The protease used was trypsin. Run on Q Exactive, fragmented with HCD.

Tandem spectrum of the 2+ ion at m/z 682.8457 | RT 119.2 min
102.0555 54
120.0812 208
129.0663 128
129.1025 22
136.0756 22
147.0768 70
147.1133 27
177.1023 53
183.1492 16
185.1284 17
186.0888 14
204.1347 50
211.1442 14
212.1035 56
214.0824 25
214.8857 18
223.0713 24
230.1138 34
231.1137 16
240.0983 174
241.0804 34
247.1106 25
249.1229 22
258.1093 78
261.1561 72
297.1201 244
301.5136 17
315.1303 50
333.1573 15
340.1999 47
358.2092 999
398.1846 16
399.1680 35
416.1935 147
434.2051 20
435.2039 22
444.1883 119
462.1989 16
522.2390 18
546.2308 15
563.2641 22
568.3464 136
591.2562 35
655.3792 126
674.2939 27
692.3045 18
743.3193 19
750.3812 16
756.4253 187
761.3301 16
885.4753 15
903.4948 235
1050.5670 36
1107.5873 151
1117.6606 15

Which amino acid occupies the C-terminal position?
K (lysine).

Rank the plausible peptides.
EQGFFTSPIPGGK [near certain]

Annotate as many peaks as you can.
y1+ at 147.1133 | y2+ at 204.1347 | y3+ at 261.1561 | y4+ at 358.2092 | y6+ at 568.3464 | y7+ at 655.3792 | y8+ at 756.4253 | y9+ at 903.4948 | y10+ at 1050.5670 | y11+ at 1107.5873 | b2+ at 258.1093 | b3+ at 315.1303 | b4+ at 462.1989 | y1-H2O+ at 129.1025 | y4-H2O+ at 340.1999 | b2-H2O+ at 240.0983 | b2-NH3+ at 241.0804 | b3-H2O+ at 297.1201 | b4-H2O+ at 444.1883 | b5-H2O+ at 591.2562 | b6-H2O+ at 692.3045 | a1+ at 102.0555 | a2+ at 230.1138 | a4+ at 434.2051 | PI-CO internal at 183.1492 | QG internal at 186.0888 | PI internal at 211.1442 | PGG internal at 212.1035 | FT-H2O internal at 231.1137 | FT internal at 249.1229 | QGF internal at 333.1573 | Imm-F at 120.0812

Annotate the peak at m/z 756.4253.
What appears at m/z 756.4253 is y8+, namely the last 8 residues (TSPIPGGK), charge 1+.

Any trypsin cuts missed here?
None present.

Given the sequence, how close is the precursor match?
The expected m/z is 682.8459, making the error -0.3 ppm.

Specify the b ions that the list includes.
b2, b3 and b4.